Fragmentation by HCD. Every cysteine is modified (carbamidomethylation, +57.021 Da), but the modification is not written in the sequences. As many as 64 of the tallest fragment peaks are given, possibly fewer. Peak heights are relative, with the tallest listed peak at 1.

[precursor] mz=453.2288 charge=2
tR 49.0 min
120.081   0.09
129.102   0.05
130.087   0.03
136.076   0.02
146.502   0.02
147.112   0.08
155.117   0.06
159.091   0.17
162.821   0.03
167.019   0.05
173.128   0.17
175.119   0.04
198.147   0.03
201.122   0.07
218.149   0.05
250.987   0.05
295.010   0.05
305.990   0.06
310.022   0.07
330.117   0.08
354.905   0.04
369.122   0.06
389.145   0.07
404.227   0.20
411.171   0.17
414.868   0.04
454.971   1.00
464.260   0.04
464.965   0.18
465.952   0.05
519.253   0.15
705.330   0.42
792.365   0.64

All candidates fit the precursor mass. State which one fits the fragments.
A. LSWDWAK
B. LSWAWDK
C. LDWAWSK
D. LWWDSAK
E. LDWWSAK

(A)

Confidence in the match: confident
Assigned peaks:
- 129.10: y1-H2O
- 130.09: y1-NH3
- 147.11: y1
- 159.09: W immonium
- 173.13: a2
- 201.12: b2
- 218.15: y2
- 389.15: int SWD
- 404.23: y3
- 519.25: y4
- 705.33: y5
- 792.37: y6